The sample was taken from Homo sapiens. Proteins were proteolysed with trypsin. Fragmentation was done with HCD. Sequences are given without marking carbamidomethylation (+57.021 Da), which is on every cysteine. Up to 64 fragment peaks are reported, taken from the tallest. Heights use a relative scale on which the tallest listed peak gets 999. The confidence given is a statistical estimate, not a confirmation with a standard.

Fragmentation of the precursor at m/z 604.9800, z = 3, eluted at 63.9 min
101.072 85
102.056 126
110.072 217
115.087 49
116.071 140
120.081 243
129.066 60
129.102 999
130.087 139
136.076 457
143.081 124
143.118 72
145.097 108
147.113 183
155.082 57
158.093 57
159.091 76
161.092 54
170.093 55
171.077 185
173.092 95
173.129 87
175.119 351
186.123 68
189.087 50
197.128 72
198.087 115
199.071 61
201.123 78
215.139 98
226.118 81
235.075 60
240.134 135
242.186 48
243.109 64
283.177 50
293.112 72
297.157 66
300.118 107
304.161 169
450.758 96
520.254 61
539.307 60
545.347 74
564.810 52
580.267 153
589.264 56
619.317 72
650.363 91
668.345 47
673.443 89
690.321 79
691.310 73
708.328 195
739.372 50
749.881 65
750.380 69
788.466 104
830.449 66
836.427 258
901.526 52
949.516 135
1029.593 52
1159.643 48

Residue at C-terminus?
The residue is arginine (R).

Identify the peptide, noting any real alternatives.
QSVYEEKLKQFEER, probability 0.90

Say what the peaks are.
[(175.119, "y1"), (304.161, "y2"), (580.267, "y4"), (708.328, "y5"), (836.427, "y6"), (949.516, "y7"), (539.307, "y8²⁺"), (668.345, "y10²⁺"), (749.881, "y11²⁺"), (158.093, "y1-NH3"), (690.321, "y5-H2O"), (691.310, "y5-NH3"), (198.087, "b2-H2O"), (199.071, "b2-NH3"), (297.157, "b3-H2O"), (589.264, "b5-H2O"), (101.072, "a1"), (102.056, "Imm-E"), (120.081, "Imm-F"), (136.076, "Imm-Y"), (750.380, "y11²⁺ isotope")]

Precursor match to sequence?
The m/z should be 604.9757 in theory, so the error is +7.0 ppm.

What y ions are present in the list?
y1, y2, y4, y5, y6, y7, y8, y10 and y11.

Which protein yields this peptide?
Eukaryotic translation initiation factor 3 subunit A (EIF3A, Q14152), residues 769 to 782.